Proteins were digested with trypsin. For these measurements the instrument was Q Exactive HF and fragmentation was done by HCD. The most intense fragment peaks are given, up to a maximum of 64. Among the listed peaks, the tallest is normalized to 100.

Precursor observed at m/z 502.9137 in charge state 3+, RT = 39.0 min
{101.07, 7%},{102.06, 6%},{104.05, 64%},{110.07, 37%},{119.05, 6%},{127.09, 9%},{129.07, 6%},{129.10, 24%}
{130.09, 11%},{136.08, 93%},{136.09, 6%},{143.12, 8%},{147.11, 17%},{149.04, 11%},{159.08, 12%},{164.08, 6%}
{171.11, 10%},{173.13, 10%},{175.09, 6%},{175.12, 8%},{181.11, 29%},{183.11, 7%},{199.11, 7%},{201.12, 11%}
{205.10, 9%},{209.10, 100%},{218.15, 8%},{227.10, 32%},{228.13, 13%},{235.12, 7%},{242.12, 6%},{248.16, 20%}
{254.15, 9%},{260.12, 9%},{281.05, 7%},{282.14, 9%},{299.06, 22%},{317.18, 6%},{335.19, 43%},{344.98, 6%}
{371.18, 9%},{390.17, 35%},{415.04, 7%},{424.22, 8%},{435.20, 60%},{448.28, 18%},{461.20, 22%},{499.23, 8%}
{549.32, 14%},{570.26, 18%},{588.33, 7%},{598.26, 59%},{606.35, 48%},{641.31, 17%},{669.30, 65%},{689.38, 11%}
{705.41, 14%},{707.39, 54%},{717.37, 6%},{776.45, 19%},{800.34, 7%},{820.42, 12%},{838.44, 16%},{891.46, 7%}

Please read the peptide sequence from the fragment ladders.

A precursor at m/z 502.9137 with charge 3+ means a neutral mass of 1505.719 Da.

y series from the C-terminal end, starting value H2O + H+ (19.018):
y1 147.11: +128.09 = K
y2 248.16: +101.05 = T
y3 335.19: +87.03 = S
y4 448.28: +113.09 = L/I
y5 549.32: +101.04 = T
y6 606.35: +57.03 = G
y7 707.39: +101.04 = T
y8 838.44: +131.05 = M
Delta (MH+ - last y): 668.29 = an unresolved gap

From the N-terminus, the b series, with one proton (1.007) as its origin:
b2 209.10: +208.09 = perhaps A + H (order unknown)
b4 435.20: +226.10 = perhaps E + P (order unknown)
b5 598.26: +163.06 = Y
b6 669.30: +71.04 = A
b7 800.34: +131.04 = M

Reading, N- to C-terminus: <208.09><226.10>YAMTGTLSTK (unresolved stretches are given as masses). L is written for L/I.

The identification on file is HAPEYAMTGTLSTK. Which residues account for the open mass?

Gap 208.09 -> HA (208.096)
Gap 226.10 -> PE (226.095)
The peptide's calculated mass is 1505.718 Da.

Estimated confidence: confident, 99%
What each peak is: imm(E) at 102.06; imm(M) at 104.05; imm(H) at 110.07; y1-H2O at 129.10; y1-NH3 at 130.09; imm(Y) at 136.08; y1 at 147.11; internal-TG at 159.08; internal-LS-CO at 173.13; a2 at 181.11; internal-LS-H2O at 183.11; internal-PE-CO at 199.11; internal-LS at 201.12; b2 at 209.10; internal-PE at 227.10; internal-TGT-H2O at 242.12; y2 at 248.16; internal-TGT at 260.12; y3-H2O at 317.18; y3 at 335.19; internal-PEY at 390.17; b4 at 435.20; y4 at 448.28; internal-APEY at 461.20; y5 at 549.32; a5 at 570.26; y6-H2O at 588.33; b5 at 598.26; y6 at 606.35; y12-NH3²⁺ at 641.31; b6 at 669.30; y7-H2O at 689.38; y7 at 707.39; b7 at 800.34; y8-H2O at 820.42; y8 at 838.44; y9-H2O at 891.46